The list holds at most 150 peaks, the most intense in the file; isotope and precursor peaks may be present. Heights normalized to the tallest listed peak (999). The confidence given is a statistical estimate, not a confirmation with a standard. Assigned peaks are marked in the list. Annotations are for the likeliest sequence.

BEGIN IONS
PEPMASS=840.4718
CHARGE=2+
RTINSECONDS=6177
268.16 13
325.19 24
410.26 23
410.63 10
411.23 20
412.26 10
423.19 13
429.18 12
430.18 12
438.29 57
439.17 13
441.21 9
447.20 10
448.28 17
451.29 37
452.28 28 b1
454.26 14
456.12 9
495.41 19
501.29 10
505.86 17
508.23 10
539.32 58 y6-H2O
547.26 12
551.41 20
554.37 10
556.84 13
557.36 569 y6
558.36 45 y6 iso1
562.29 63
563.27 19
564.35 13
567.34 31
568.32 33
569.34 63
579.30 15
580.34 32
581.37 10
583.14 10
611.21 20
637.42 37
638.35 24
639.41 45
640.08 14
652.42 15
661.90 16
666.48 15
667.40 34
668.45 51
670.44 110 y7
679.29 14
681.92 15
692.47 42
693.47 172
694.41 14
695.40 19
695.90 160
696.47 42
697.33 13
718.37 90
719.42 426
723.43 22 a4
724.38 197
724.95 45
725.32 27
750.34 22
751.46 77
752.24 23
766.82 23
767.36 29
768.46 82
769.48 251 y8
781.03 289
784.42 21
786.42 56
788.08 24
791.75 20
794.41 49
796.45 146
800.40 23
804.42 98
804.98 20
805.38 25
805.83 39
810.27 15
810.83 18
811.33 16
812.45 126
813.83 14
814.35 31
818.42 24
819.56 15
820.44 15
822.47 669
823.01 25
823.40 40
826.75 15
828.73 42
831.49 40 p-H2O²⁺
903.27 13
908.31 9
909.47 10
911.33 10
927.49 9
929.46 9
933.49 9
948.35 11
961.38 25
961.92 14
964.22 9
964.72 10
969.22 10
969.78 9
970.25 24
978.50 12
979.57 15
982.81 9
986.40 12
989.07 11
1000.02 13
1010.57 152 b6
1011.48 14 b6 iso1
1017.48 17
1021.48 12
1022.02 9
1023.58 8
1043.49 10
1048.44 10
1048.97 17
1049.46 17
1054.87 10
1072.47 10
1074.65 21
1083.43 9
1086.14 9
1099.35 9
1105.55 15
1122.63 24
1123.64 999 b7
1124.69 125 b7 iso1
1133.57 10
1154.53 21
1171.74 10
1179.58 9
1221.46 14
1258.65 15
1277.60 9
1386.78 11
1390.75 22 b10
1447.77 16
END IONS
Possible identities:
- [TMTpro]-FVEAC[Carbamidomethyl]VLPGLGLT (almost certain)
PTMs: a TMTpro tag on the N-terminus and carbamidomethylation on C5
Chemical formula: C71[13C]7H127N15[15N]2O21S
Error: +0.1 ppm
Intensity explained: 33%
Cleavages seen: 5 of 12
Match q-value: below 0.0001
Precursor neutral mass: 1678.929 Da
Order not fixed by the main ion series: V2-C5, P8-L10, G11-T13

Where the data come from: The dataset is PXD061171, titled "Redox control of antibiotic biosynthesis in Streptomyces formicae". Taxon: Streptomyces formicae. Sample conditions: material: whole-cell biomass; medium: SFM agar; time: 5 days growth. enzyme=trypsin. Peptides were fragmented with CID and the spectra were recorded on Orbitrap Eclipse. MS2 resolution: low (0.5 m/z tolerance).